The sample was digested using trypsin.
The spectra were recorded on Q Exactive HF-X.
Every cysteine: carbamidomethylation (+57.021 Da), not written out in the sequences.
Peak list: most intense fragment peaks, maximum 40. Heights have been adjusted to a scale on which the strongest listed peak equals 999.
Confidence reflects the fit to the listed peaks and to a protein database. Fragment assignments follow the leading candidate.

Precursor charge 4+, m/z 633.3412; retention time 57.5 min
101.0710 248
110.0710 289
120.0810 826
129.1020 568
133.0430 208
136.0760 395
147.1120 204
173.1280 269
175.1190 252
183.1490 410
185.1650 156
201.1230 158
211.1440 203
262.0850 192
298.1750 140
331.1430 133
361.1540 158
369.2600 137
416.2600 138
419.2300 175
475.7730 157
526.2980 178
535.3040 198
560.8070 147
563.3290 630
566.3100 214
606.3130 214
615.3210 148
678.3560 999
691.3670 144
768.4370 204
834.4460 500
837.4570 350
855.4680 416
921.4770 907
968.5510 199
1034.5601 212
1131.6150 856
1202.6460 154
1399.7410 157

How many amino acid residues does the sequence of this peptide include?
Its length is 24 residues.

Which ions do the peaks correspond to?
- y5, 678.36
- y8, 921.48
- y10, 1131.62
- immonium F, 120.08
- y4, 563.33
- y7, 834.45
- b9, 855.47
- internal PL-CO, 183.15
- b9-H2O, 837.46
- internal SL-CO, 173.13
- y1, 175.12
- immonium Q, 101.07
- y10^2+, 566.31
- b12-H2O^2+, 606.31
- y9, 1034.56
- immonium C(cam), 133.04
- b8, 768.44
- internal PL, 211.14
- b10, 968.55
- b11^2+, 535.30
- internal TC, 262.09
- b11-H2O^2+, 526.30
- b9-H2O^2+, 419.23
- internal TCV, 361.15
- internal SL, 201.12
- b10-H2O^2+, 475.77
- b14, 1399.74
- a2, 185.17
- y11, 1202.65
- b12^2+, 615.32
- b14-H2O^2+, 691.37
- internal PLS, 298.18
- y3, 416.26
- b3, 369.26
- internal CVA, 331.14

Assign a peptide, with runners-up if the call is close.
VLRPGSSASLTCVAPLSGVDFQLR - very high

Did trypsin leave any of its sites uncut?
None present.

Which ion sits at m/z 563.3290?
m/z 563.3290 is labelled y4, which refers to the last 4 residues (FQLR), charge 1+.

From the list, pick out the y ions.
y1, y3, y4, y5, y7, y8, y9, y10 and y11.